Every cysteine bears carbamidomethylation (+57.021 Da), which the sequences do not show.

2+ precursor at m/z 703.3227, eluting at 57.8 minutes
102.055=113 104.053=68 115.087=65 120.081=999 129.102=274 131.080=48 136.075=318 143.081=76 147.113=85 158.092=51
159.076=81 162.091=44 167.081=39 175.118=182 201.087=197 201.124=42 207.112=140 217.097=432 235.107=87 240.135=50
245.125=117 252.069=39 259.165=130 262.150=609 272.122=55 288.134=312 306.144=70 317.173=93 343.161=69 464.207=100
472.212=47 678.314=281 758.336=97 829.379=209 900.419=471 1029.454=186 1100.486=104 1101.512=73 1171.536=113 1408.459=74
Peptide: FSAAEAAFFSDSR
Est. probability: 0.99
Modifications: none | Mass error: -0.1 ppm | Cleavages seen: 9 of 12 | Source protein: Replication-associated recombination protein A (HMPREF9195_00933, A0AA87NR18) | Precursor neutral mass: 1404.631 Da | Residues whose order the peaks leave open: F1-S2, A4-E5
Annotation:
175.118,y1 +R
262.150,y2 +S
464.207,y4 +SD
758.336,y6 +FF
829.379,y7 +A
900.419,y8 +A
1100.486,y10 +AE
1171.536,y11 +A
235.107,b2 +FS
306.144,b3 +A
1029.454,b10
158.092,y1-NH3
245.125,y2-NH3
217.097,b2-H2O
288.134,b3-H2O
207.112,a2
115.087,int. AA-CO
131.080,int. SA-CO
143.081,int. AA
159.076,int. SA
201.087,int. AE
272.122,int. AAE
343.161,int. AAEA
102.055,imm(E)
120.081,imm(F)

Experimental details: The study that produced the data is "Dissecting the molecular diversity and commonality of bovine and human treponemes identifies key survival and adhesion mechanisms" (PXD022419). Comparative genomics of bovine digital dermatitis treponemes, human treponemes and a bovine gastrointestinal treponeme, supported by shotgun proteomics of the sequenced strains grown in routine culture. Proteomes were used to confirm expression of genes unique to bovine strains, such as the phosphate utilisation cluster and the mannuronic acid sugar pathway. Sample details: material: cell pellet. Digestion enzyme: trypsin. The mass spectrometer was Q Exactive.